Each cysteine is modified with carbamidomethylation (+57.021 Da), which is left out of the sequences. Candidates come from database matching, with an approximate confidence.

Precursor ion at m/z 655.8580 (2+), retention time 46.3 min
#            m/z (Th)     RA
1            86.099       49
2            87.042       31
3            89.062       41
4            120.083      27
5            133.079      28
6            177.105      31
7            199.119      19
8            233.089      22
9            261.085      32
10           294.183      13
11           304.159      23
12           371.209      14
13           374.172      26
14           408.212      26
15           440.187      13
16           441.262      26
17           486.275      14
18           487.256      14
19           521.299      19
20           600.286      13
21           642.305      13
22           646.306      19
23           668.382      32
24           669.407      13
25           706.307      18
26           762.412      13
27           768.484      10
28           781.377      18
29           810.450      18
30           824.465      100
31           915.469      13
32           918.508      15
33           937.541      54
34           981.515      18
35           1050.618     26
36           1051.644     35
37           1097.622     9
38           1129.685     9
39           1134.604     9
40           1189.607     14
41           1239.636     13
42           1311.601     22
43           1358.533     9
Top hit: EMLLGVFLNFK
Confidence: 99%
Other possibilities: none
Bonds covered: 7 of 10 | Neutral mass: 1309.701 Da | Residues the ladder does not order: E1-M2, G5-V6, F10-K11
Interpreted peaks: {"y(2) +FK": 294.183, "y(3) +N": 408.212, "y(4) +L": 521.299, "y(5) +F": 668.382, "y(7) +GV": 824.465, "y(8) +L": 937.541, "y(9) +L": 1050.618, "b(2) +EM": 261.085, "b(3) +L": 374.172, "b(4) +L": 487.256, "a(2)": 233.089, "GVF internal": 304.159, "imm. L/I": 86.099, "imm. F": 120.083}

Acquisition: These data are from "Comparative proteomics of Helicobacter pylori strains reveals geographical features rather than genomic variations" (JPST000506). Recorded for this sample: organism: Helicobacter pylori. The protease here was trypsin.